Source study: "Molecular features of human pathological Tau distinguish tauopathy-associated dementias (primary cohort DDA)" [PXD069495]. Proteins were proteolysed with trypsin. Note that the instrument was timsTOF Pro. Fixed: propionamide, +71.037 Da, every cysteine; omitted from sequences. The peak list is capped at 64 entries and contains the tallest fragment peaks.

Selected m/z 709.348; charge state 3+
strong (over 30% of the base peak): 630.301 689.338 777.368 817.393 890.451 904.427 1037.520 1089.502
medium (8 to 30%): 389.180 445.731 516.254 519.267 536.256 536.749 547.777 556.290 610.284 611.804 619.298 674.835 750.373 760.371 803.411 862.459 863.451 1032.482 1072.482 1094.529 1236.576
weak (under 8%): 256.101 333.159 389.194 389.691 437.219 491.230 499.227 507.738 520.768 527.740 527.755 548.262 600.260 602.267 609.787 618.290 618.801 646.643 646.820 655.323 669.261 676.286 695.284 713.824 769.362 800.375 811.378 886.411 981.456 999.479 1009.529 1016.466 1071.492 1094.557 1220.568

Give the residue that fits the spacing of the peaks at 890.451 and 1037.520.
Measured gap 147.069 versus residue mass 147.068: a match to phenylalanine (F).

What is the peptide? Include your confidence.
FRPDNFIFGQSGAGNNWAK (secure)

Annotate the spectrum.
389.194 is b6++, 437.219 is b7-NH3++, 445.731 is b7++, 499.227 is b4-NH3+, 507.738 is y10-H2O++, 516.254 is b4+, 519.267 is b8++, 536.256 is y11-H2O++, 536.749 is y11-NH3++, 547.777 is b9++, 609.787 is y12-H2O++, 610.284 is y12-NH3++, 611.804 is b10++, 618.801 is y12++, 619.298 is y12++ isotope, 630.301 is b5+, 655.323 is b11++, 674.835 is b12-H2O++, 689.338 is y6+, 760.371 is y7+, 777.368 is b6+, 800.375 is y8-NH3+, 817.393 is y8+, 862.459 is a7+, 886.411 is y9-H2O+, 890.451 is b7+, 904.427 is y9+, 981.456 is b18-H2O++, 1009.529 is a8+, 1032.482 is y10+, 1037.520 is b8+, 1071.492 is y11-H2O+, 1072.482 is y11-NH3+, 1089.502 is y11+, 1094.529 is b9+, 1236.576 is y12+